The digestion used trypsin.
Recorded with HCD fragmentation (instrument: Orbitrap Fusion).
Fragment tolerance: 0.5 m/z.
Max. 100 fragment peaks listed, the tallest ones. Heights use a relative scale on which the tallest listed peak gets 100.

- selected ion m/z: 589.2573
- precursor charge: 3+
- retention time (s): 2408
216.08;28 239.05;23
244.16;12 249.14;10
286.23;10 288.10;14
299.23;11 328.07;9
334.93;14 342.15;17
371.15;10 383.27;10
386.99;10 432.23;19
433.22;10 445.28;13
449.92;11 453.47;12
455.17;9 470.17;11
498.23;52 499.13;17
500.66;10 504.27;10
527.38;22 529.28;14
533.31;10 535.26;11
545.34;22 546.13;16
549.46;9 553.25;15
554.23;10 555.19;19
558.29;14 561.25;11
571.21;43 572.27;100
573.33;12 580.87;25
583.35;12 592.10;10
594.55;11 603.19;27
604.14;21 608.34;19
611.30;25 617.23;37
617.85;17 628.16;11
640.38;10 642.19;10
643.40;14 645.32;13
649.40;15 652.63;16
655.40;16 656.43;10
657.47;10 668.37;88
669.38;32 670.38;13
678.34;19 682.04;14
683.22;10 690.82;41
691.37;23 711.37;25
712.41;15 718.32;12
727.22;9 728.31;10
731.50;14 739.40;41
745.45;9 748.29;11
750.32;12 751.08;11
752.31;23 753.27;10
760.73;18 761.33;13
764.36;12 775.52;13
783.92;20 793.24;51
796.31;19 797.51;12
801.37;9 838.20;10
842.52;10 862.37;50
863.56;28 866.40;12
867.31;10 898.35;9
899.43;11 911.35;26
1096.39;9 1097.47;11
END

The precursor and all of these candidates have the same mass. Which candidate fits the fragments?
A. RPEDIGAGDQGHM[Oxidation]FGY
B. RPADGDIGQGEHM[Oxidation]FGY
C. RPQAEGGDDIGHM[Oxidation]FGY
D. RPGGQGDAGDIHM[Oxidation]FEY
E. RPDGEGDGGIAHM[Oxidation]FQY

Answer: A
A count of matched b and y ions gives 19 for A, 9 for B, 12 for C, 11 for D and 8 for E.

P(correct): 99%
Ion assignments:
239.05,y2
383.27,b3
498.23,b4
499.13,b4 13C
611.30,b5
617.23,b12++
668.37,b6
669.38,b6 13C
690.82,b13++
727.22,y6
739.40,b7
764.36,b14++
793.24,b15++
796.31,b8 or y15-H2O++
911.35,b9